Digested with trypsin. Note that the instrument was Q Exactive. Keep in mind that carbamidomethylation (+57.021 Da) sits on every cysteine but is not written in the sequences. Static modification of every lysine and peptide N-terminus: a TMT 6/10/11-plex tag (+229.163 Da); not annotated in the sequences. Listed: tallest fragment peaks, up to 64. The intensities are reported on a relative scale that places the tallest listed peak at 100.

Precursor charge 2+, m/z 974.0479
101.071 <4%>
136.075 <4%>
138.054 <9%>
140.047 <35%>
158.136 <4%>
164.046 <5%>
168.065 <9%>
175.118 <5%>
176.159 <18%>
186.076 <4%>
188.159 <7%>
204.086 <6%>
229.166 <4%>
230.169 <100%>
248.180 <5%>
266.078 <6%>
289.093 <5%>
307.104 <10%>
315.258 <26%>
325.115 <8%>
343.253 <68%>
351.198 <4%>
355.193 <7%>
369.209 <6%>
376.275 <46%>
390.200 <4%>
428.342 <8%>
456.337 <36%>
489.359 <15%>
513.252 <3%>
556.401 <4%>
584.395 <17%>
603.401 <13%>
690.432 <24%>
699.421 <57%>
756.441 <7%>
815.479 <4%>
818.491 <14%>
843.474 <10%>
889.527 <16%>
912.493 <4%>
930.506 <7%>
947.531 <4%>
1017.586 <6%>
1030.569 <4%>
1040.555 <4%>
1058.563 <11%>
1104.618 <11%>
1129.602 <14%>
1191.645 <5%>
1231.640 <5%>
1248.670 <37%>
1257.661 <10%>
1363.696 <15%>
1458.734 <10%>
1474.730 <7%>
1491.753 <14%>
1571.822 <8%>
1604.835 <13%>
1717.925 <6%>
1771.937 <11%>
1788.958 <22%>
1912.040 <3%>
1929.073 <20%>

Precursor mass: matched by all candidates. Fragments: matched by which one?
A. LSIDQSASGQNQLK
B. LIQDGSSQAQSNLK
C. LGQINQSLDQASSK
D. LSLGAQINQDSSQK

B, peptide LIQDGSSQAQSNLK. Matches (b and y ions) = 6 for A, 25 for B, 4 for C and 4 for D.

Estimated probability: 99%
Fragment matches: 101.071: imm. Q, 230.169: intact tag, 315.258: a1, 343.253: b1, 376.275: y1, 428.342: a2, 456.337: b2, 489.359: y2, 556.401: a3, 584.395: b3, 603.401: y3, 690.432: y4, 699.421: b4, 756.441: b5, 815.479: a6, 818.491: y5, 843.474: b6, 889.527: y6, 912.493: b7-H2O, 930.506: b7, 1017.586: y7, 1030.569: a8, 1040.555: b8-H2O, 1058.563: b8, 1104.618: y8, 1129.602: b9, 1191.645: y9, 1231.640: y10-NH3, 1248.670: y10, 1257.661: b10, 1363.696: y11, 1458.734: b12, 1474.730: y12-NH3, 1491.753: y12, 1571.822: b13, 1604.835: y13